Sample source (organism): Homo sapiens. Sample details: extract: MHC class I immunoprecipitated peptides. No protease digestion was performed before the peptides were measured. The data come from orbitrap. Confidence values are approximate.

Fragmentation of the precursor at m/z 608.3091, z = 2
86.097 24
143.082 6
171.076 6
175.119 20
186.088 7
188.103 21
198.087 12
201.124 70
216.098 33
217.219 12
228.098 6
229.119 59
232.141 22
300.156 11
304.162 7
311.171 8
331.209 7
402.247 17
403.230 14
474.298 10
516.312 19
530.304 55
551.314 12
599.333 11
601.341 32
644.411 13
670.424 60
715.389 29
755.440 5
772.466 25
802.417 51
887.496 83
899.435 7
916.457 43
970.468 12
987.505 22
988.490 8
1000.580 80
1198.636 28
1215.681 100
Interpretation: DLANSNAGAAVGR (firm)
Calculated monoisotopic mass: 1214.6004 Da
Mass error: +2.7 ppm
Explained intensity: 46%
Backbone bonds with an ion: 10 of 12
Protein: BTB/POZ domain-containing protein 6 (BTBD6, Q96KE9)
Location: 68-80
Organism: Homo sapiens
Measured neutral mass: 1214.604 Da
Residues the ladder does not order: D1-L2, G8-A9
Peak identities:
86.097 24 imm L/I
143.082 6 AA internal
171.076 6 ?
175.119 20 y1
186.088 7 AN internal
188.103 21 ?
198.087 12 ?
201.124 70 a2
216.098 33 ?
217.219 12 ?
228.098 6 ?
229.119 59 b2
232.141 22 y2
300.156 11 b3
304.162 7 ?
311.171 8 ?
331.209 7 y3
402.247 17 y4
403.230 14 ?
474.298 10 ?
516.312 19 ?
530.304 55 y6
551.314 12 ?
599.333 11 ?
601.341 32 y7
644.411 13 ?
670.424 60 ?
715.389 29 y8
755.440 5 ?
772.466 25 ?
802.417 51 y9
887.496 83 ?
899.435 7 y10-NH3
916.457 43 y10
970.468 12 y11-NH3
987.505 22 y11
988.490 8 ?
1000.580 80 ?
1198.636 28 ?
1215.681 100 ?
Another precursor seems to contribute: NTIDQKIVER, charge 2, m/z 608.34; its peaks: 216.098 (b2), 304.162 (y2), 403.230 (y3), 516.312 (y4), 644.411 (y5), 772.466 (y6), 887.496 (y7), 1000.580 (y8)